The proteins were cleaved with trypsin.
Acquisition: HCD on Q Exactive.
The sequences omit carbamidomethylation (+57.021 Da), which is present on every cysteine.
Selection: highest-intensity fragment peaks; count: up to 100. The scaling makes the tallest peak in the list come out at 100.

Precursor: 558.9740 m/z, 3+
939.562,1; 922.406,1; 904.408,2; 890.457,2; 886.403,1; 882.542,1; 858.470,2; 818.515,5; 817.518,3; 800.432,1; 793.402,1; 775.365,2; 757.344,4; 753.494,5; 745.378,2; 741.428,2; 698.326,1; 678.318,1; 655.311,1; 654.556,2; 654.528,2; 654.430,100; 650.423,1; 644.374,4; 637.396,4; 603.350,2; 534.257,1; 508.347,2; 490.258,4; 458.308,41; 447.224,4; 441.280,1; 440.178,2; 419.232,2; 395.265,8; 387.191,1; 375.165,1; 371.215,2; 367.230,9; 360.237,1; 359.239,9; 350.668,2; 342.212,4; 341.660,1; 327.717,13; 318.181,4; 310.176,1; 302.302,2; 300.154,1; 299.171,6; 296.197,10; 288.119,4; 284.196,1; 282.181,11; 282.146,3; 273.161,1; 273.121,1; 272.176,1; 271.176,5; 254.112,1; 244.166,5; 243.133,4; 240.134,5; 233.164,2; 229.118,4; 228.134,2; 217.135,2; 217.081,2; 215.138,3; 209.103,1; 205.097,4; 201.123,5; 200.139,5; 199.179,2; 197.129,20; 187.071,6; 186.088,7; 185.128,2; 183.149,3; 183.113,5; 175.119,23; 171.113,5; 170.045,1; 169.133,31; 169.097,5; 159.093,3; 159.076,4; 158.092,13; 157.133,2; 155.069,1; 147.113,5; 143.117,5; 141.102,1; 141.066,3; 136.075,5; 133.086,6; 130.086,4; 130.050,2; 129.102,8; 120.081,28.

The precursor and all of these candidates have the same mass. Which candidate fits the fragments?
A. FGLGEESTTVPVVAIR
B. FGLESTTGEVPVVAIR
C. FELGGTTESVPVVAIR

Answer: B

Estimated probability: 0.99
Ions assigned: y(1) (175.12), y(3) (359.24), y(4) (458.31), y(6) (654.43), y(6)^2+ (327.72), y(7) (753.49), y(8) (882.54), y(9) (939.56), b(2) (205.10), b(3) (318.18), b(4) (447.22), b(5) (534.26), b(9) (922.41), y(1)-NH3 (158.09), y(2)-NH3 (271.18), y(3)-NH3 (342.21), y(4)-NH3 (441.28), y(6)-NH3 (637.40), b(8)-H2O (775.37), b(9)-H2O (904.41), a(4) (419.23), internal-TG-H2O (141.07), internal-GL-CO (143.12), internal-AI-CO (157.13), internal-TG (159.08), internal-VP-CO (169.13), internal-GL (171.11), internal-AI (185.13), internal-GE (187.07), internal-VP (197.13), internal-EV-CO (201.12), internal-LE-CO (215.14), internal-ES (217.08), internal-EV (229.12), internal-LE (243.13), internal-GLE-H2O (282.15), internal-VAI (284.20), internal-TGE (288.12), internal-VPV (296.20), internal-GLE (300.15), internal-VPVV (395.27), imm F (120.08)